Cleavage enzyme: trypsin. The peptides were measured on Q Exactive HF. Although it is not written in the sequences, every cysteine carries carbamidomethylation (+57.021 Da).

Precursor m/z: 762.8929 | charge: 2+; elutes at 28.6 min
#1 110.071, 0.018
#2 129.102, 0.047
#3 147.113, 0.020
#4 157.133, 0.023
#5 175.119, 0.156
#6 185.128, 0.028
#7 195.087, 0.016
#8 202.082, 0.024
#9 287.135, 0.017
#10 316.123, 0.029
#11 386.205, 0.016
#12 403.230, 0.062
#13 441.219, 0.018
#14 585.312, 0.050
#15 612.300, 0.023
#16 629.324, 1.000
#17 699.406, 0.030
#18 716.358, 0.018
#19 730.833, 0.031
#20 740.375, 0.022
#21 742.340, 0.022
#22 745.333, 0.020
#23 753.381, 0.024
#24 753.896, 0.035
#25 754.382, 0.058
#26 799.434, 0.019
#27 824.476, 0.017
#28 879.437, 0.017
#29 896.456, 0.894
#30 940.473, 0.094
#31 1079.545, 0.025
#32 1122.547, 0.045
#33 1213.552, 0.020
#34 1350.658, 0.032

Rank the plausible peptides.
SNNIRPVDPEVER
Estimated probability: 0.99

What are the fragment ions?
y_5 = 629.324 | b_8 = 896.456 | y_1 = 175.119 | y_8 = 940.473 | y_3 = 403.230 | prec-17^2+ = 754.382 | b_5 = 585.312 | b_10 = 1122.547 | prec-18^2+ = 753.896 | b_12 = 1350.658 | b_3 = 316.123 | y_9-17 = 1079.545 | b_2 = 202.082 | y_5-17 = 612.300 | y_2-17 = 287.135 | b_8-17 = 879.437 | y_3-17 = 386.205

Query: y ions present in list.
y1, y3, y5 and y8.